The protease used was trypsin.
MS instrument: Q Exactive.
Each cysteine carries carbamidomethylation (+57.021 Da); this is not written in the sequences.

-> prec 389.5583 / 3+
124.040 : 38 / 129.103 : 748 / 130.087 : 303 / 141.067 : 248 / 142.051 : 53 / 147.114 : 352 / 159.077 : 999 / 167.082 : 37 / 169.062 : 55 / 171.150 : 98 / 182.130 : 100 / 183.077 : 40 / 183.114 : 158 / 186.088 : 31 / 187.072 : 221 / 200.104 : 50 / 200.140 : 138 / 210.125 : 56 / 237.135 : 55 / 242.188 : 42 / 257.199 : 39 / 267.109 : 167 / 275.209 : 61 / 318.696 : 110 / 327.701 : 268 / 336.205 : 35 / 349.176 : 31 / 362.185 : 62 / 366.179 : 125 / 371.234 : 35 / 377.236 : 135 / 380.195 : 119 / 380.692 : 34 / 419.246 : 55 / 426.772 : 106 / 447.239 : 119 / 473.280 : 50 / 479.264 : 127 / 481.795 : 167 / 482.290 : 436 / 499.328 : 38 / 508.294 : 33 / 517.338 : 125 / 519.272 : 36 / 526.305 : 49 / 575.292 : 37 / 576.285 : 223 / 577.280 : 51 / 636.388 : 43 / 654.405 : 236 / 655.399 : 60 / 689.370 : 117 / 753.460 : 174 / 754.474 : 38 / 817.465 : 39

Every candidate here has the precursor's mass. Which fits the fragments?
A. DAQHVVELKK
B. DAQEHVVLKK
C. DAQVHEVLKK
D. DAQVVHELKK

Answer: D (DAQVVHELKK). Matched b and y ion counts: 5 for A, 4 for B, 6 for C and 9 for D.

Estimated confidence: 99%
Peak labels:
147.114  y1
275.209  y2
517.338  y4
654.405  y5
327.701  y5++
753.460  y6
377.236  y6++
426.772  y7++
187.072  b2
129.103  y1-H2O
130.087  y1-NH3
257.199  y2-H2O
499.328  y4-H2O
636.388  y5-H2O
318.696  y5-H2O++
481.795  y8-H2O++
482.290  y8-NH3++
169.062  b2-H2O
159.077  a2
200.104  AQ internal
237.135  VH internal
242.188  LK internal
267.109  HE internal
336.205  VVH internal
362.185  HEL-H2O internal
366.179  VHE internal
380.195  HEL internal
479.264  VHEL internal
508.294  HELK internal